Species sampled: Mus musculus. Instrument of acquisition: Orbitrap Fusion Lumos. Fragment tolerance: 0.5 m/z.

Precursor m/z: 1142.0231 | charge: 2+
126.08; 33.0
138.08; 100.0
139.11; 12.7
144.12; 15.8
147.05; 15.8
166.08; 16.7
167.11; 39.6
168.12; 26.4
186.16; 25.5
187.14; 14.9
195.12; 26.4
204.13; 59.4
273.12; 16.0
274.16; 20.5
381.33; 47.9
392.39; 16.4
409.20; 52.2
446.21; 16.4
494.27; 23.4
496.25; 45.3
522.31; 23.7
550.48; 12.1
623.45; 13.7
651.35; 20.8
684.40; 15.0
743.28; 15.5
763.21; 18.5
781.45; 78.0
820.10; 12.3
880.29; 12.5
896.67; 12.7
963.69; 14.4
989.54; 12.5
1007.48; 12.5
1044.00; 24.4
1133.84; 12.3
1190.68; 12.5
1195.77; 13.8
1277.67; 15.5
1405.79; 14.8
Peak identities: none made
Suggested sequence: unidentified
Measured neutral mass: 2282.032 Da